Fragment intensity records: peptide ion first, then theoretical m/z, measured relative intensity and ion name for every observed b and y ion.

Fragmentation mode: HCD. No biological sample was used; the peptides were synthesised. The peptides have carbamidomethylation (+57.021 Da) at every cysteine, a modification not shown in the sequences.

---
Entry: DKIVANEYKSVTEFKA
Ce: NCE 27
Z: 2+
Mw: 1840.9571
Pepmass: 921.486
peakList:
- [218.150, 37, "y2"]
- [244.129, 39, "b2"]
- [357.213, 54, "b3"]
- [365.218, 34, "y3"]
- [456.282, 43, "b4"]
- [494.261, 13, "y4"]
- [527.319, 21, "b5"]
- [595.309, 19, "y5"]
- [624.335, 7, "b11++"]
- [693.849, 7, "y12++"]
- [694.377, 8, "y6"]
- [739.380, 12, "b13++"]
- [743.383, 21, "y13++"]
- [770.404, 10, "b7"]
- [781.409, 21, "y7"]
- [799.925, 28, "y14++"]
- [812.914, 24, "b14++"]
- [863.972, 32, "y15++"]
- [876.962, 100, "b15++"]
- [909.504, 14, "y8"]
- [933.468, 11, "b8"]
- [1061.563, 9, "b9"]
- [1072.567, 17, "y9"]
- [1201.610, 11, "y10"]
- [1247.663, 9, "b11"]
- [1315.653, 22, "y11"]
- [1386.690, 33, "y12"]
- [1477.753, 9, "b13"]
- [1485.758, 17, "y13"]

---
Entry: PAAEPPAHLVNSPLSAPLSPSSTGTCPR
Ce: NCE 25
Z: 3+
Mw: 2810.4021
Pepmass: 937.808
peakList:
- [169.097, 8, "b2"]
- [175.119, 2, "y1"]
- [240.134, 8, "b3"]
- [272.172, 3, "y2"]
- [369.177, 24, "b4"]
- [386.193, 2, "b8++"]
- [442.735, 4, "b9++"]
- [466.230, 2, "b5"]
- [481.722, 11, "y9++"]
- [492.269, 2, "b10++"]
- [525.238, 7, "y10++"]
- [549.291, 3, "b11++"]
- [590.271, 4, "y5"]
- [592.807, 16, "b12++"]
- [630.306, 72, "y12++"]
- [634.320, 2, "b7"]
- [641.333, 8, "b13++"]
- [665.825, 12, "y13++"]
- [691.319, 2, "y6"]
- [697.875, 20, "b14++"]
- [709.341, 3, "y14++"]
- [741.391, 19, "b15++"]
- [771.378, 4, "b8"]
- [776.910, 35, "b16++"]
- [778.351, 5, "y7"]
- [814.409, 11, "y16++"]
- [825.436, 6, "b17++"]
- [857.925, 3, "y17++"]
- [865.383, 3, "y8"]
- [881.978, 12, "b18++"]
- [884.462, 4, "b9"]
- [925.494, 16, "b19++"]
- [962.436, 68, "y9"]
- [983.531, 5, "b10"]
- [1049.468, 30, "y10"]
- [1089.552, 3, "y21++"]
- [1097.574, 5, "b11"]
- [1162.552, 6, "y11"]
- [1173.597, 4, "y23++"]
- [1184.606, 15, "b12"]
- [1222.124, 23, "y24++"]
- [1259.605, 100, "y12"]
- [1322.163, 3, "y26++"]
- [1330.642, 9, "y13"]
- [1394.743, 7, "b14"]
- [1417.674, 11, "y14"]
- [1481.775, 5, "b15"]
- [1552.812, 22, "b16"]
- [1627.811, 3, "y16"]

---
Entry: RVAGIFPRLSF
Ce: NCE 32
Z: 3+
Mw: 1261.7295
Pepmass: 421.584
peakList:
- [166.086, 15, "y1"]
- [253.118, 3, "y2"]
- [310.182, 5, "y5++"]
- [327.214, 3, "b3"]
- [384.235, 47, "b4"]
- [449.275, 5, "b8++"]
- [497.319, 71, "b5"]
- [522.303, 5, "y4"]
- [549.333, 2, "b10++"]
- [619.356, 100, "y5"]
- [644.388, 5, "b6"]
- [766.425, 13, "y6"]

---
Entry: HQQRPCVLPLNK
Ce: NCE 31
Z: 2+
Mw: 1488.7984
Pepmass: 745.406
peakList:
- [147.113, 12, "y1"]
- [261.156, 52, "y2"]
- [266.125, 17, "b2"]
- [374.240, 7, "y3"]
- [394.183, 2, "b3"]
- [404.188, 8, "b6++"]
- [453.722, 15, "b7++"]
- [471.293, 90, "y4"]
- [510.264, 57, "b8++"]
- [550.284, 15, "b4"]
- [558.790, 29, "b9++"]
- [584.377, 9, "y5"]
- [615.332, 20, "b10++"]
- [672.354, 27, "b11++"]
- [676.877, 11, "y11++"]
- [906.436, 17, "b7"]
- [940.528, 5, "y8"]
- [1019.520, 100, "b8"]
- [1096.630, 3, "y9"]
- [1116.573, 1, "b9"]
- [1224.688, 12, "y10"]
- [1229.657, 21, "b10"]
- [1343.700, 6, "b11"]
- [1352.747, 5, "y11"]

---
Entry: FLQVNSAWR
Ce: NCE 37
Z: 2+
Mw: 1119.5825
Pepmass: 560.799
peakList:
- [175.119, 72, "y1"]
- [261.160, 22, "b2"]
- [361.198, 18, "y2"]
- [389.218, 21, "b3"]
- [432.235, 18, "y3"]
- [519.267, 46, "y4"]
- [633.310, 100, "y5"]
- [732.379, 88, "y6"]
- [860.437, 97, "y7"]
- [973.521, 13, "y8"]

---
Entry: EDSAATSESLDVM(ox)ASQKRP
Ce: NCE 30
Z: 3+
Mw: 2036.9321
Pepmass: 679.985
peakList:
- [116.071, 3, "y1"]
- [245.077, 19, "b2"]
- [272.172, 9, "y2"]
- [332.109, 10, "b3"]
- [400.267, 4, "y3"]
- [403.146, 5, "b4"]
- [417.219, 4, "y7++"]
- [466.753, 5, "y8++"]
- [474.183, 4, "b5"]
- [524.266, 5, "y9++"]
- [528.325, 5, "y4"]
- [580.808, 7, "y10++"]
- [615.357, 7, "y5"]
- [624.324, 24, "y11++"]
- [686.394, 13, "y6"]
- [688.846, 22, "y12++"]
- [732.362, 75, "y13++"]
- [782.885, 100, "y14++"]
- [818.404, 81, "y15++"]
- [833.430, 12, "y7"]
- [853.923, 18, "y16++"]
- [897.439, 29, "y17++"]
- [932.498, 10, "y8"]
- [954.952, 4, "y18++"]
- [1047.525, 10, "y9"]
- [1160.609, 5, "y10"]
- [1247.641, 5, "y11"]
- [1376.684, 3, "y12"]

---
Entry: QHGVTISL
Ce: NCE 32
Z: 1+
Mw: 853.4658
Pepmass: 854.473
peakList:
- [219.134, 9, "y2"]
- [266.125, 100, "b2"]
- [323.146, 91, "b3"]
- [332.218, 11, "y3"]
- [422.215, 64, "b4"]
- [433.266, 7, "y4"]
- [523.262, 43, "b5"]
- [636.346, 58, "b6"]
- [723.378, 29, "b7"]
- [726.414, 35, "y7"]

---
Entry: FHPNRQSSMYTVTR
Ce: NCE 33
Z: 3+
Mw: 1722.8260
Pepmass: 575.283
peakList:
- [175.119, 3, "y1"]
- [276.167, 1, "y2"]
- [285.135, 24, "b2"]
- [375.235, 1, "y3"]
- [476.283, 1, "y4"]
- [614.809, 1, "y10++"]
- [639.346, 2, "y5"]
- [671.830, 2, "y11++"]
- [720.357, 100, "y12++"]
- [770.387, 1, "y6"]
- [788.886, 1, "y13++"]
- [857.419, 1, "y7"]
- [944.451, 1, "y8"]
- [1072.509, 1, "y9"]

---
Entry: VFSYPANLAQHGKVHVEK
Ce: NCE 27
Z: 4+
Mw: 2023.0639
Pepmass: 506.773
peakList:
- [147.113, 7, "y1"]
- [247.144, 16, "b2"]
- [276.155, 2, "y2"]
- [334.176, 5, "b3"]
- [398.737, 2, "y7++"]
- [453.921, 1, "y12+++"]
- [467.267, 4, "y8++"]
- [497.239, 4, "b4"]
- [504.937, 1, "b14+++"]
- [509.951, 100, "y14+++"]
- [512.283, 2, "y4"]
- [531.296, 2, "y9++"]
- [564.306, 12, "y15+++"]
- [566.815, 14, "y10++"]
- [593.316, 1, "y16+++"]
- [594.292, 1, "b5"]
- [623.357, 7, "y11++"]
- [642.339, 4, "y17+++"]
- [680.378, 27, "y12++"]
- [707.367, 4, "b13++"]
- [715.897, 12, "y13++"]
- [764.423, 74, "y14++"]
- [779.372, 2, "b7"]
- [796.468, 2, "y7"]
- [845.955, 3, "y15++"]
- [889.471, 2, "y16++"]
- [892.456, 1, "b8"]
- [933.526, 2, "y8"]

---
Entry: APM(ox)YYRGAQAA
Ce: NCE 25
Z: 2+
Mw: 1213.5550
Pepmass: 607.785
peakList:
- [161.092, 11, "y2"]
- [169.097, 9, "b2"]
- [289.151, 4, "y3"]
- [316.133, 3, "b3"]
- [360.188, 1, "y4"]
- [417.209, 1, "y5"]
- [428.195, 1, "b7++"]
- [450.222, 1, "y8++"]
- [463.713, 2, "b8++"]
- [523.740, 8, "y9++"]
- [527.742, 62, "b9++"]
- [563.261, 50, "b10++"]
- [572.266, 100, "y10++"]
- [573.310, 6, "y6"]
- [642.259, 2, "b5"]
- [736.374, 9, "y7"]
- [798.360, 3, "b6"]
- [855.382, 1, "b7"]
- [899.437, 16, "y8"]
- [926.419, 6, "b8"]
- [1046.472, 14, "y9"]
- [1054.477, 7, "b9"]
- [1125.515, 1, "b10"]
- [1143.525, 1, "y10"]

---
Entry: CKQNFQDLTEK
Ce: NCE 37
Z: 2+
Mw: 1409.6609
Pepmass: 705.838
peakList:
- [147.113, 91, "y1"]
- [276.155, 40, "y2"]
- [289.133, 100, "b2"]
- [377.203, 94, "y3"]
- [417.191, 58, "b3"]
- [461.198, 9, "b7++"]
- [490.287, 63, "y4"]
- [531.234, 10, "b4"]
- [605.314, 55, "y5"]
- [625.822, 14, "y10++"]
- [678.303, 20, "b5"]
- [733.373, 30, "y6"]
- [806.361, 5, "b6"]
- [880.441, 39, "y7"]
- [921.388, 22, "b7"]
- [994.484, 51, "y8"]
- [1122.543, 35, "y9"]

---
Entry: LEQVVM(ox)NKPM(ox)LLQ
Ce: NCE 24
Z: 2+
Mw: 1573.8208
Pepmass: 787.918
peakList:
- [147.076, 46, "y1"]
- [243.134, 25, "b2"]
- [260.160, 43, "y2"]
- [371.193, 100, "b3"]
- [373.245, 8, "y3"]
- [470.261, 71, "b4"]
- [503.757, 1, "y8++"]
- [520.280, 1, "y4"]
- [528.281, 1, "b9++"]
- [569.329, 43, "b5"]
- [601.799, 14, "b10++"]
- [602.825, 3, "y10++"]
- [617.333, 38, "y5"]
- [658.341, 59, "b11++"]
- [666.854, 48, "y11++"]
- [714.883, 51, "b12++"]
- [716.365, 21, "b6"]
- [731.376, 5, "y12++"]
- [745.428, 16, "y6"]
- [830.408, 11, "b7"]
- [859.471, 32, "y7"]
- [958.503, 13, "b8"]
- [1006.506, 70, "y8"]
- [1055.555, 1, "b9"]
- [1105.574, 73, "y9"]
- [1202.591, 8, "b10"]
- [1204.643, 30, "y10"]
- [1315.675, 24, "b11"]
- [1332.701, 7, "y11"]
- [1428.759, 16, "b12"]